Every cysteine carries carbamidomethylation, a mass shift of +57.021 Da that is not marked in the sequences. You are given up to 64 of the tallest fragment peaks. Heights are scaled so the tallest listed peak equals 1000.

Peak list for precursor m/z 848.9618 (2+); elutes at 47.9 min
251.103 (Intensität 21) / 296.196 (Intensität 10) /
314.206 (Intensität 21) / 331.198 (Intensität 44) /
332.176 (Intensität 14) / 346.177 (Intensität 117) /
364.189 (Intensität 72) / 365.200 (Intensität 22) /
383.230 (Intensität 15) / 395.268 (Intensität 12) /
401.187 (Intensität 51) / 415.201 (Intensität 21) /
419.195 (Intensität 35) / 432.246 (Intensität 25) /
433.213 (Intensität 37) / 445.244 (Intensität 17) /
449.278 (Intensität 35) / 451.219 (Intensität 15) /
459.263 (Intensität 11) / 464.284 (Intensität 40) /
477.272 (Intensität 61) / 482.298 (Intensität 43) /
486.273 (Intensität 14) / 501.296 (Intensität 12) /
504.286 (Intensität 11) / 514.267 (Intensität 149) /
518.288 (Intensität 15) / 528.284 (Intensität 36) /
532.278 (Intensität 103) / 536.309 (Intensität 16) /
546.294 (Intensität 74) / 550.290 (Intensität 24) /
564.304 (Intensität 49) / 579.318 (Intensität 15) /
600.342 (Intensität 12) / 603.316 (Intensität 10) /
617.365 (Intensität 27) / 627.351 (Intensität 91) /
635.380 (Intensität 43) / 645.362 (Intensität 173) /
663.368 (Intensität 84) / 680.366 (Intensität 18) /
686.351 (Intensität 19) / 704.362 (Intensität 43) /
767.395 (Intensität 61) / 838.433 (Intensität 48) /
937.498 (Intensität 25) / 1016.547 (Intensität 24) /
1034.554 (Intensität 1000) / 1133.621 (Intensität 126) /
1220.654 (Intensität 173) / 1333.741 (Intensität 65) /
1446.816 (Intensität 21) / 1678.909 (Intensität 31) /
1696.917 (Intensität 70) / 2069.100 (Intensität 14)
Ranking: {"YSILSVPVASTFTPSK": "confident, 99%"}
Modifications: none | Calculated monoisotopic mass: 1695.9083 Da | Precursor mass error: +0.4 ppm | Share of listed intensity explained: 74% | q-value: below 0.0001 | Precursor neutral mass: 1695.909 Da | Order not shown by the fragments: Y1-S2, P14-K16
Fragment matches:
m/z 1034.554: y10
m/z 645.362: b6-H2O
m/z 1220.654: y12
m/z 1133.621: y11
m/z 346.177: b3-H2O
m/z 663.368: b6
m/z 546.294: b5-H2O
m/z 364.189: b3
m/z 1696.917: precursor
m/z 1333.741: y13
m/z 767.395: y7
m/z 477.272: b4
m/z 564.304: b5
m/z 838.433: y8
m/z 331.198: y3
m/z 635.380: a6
m/z 449.278: a4
m/z 937.498: y9
m/z 432.246: y4
m/z 1016.547: y10-H2O
m/z 314.206: internal SIL
m/z 1446.816: y14
m/z 251.103: b2
m/z 680.366: y6
m/z 536.309: a5
m/z 579.318: y5
m/z 383.230: internal SVPV
m/z 459.263: b4-H2O
m/z 296.196: internal VPV
m/z 603.316: internal PVASTF

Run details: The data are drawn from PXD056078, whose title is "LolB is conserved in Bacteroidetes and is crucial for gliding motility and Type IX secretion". The sample comes from Flavobacterium johnsoniae. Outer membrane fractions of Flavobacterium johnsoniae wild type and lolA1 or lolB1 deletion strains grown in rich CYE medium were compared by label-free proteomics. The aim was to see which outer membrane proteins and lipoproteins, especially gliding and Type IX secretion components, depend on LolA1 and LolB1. Digest: trypsin. Spectra from timsTOF Pro.